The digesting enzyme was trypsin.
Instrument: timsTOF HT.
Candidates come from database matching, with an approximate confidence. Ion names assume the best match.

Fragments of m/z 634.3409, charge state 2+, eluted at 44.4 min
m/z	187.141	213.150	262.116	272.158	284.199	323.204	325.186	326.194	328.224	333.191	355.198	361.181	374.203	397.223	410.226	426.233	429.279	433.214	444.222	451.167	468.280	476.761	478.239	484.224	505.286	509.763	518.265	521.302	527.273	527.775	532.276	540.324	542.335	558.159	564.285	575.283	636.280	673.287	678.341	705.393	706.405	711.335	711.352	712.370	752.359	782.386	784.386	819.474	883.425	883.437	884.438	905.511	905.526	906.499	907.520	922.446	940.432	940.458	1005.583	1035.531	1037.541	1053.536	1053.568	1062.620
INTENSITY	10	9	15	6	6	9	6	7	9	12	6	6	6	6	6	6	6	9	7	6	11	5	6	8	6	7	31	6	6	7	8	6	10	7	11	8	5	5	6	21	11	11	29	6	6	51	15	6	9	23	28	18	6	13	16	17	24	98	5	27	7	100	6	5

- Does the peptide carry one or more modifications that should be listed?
  Yes. Modification(s): carbamidomethylation on C9.

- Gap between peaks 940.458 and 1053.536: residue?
  The interval measures 113.078 and matches leucine or isoleucine (L/I), residue mass 113.084.

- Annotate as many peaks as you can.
  a2 = 187.141, IIG internal = 284.199, b3 = 328.224, y8-18^2 = 433.214, b5-18 = 468.280, y10-18^2 = 518.265, y10^2 = 527.273, y10^2 13C = 527.775, y5 = 564.285, y6 = 711.352, y7 = 782.386, y8 = 883.437, y9-18 = 922.446, y9 = 940.458, y10-18 = 1035.531, y10 = 1053.536

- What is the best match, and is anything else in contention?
  TIIGTAFSC(cam)GIK
Confidence: firm

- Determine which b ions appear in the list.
  b3.

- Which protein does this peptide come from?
  Large ribosomal subunit protein uL11 (rpl11, A0ABY6HYH7), residues 126 to 137.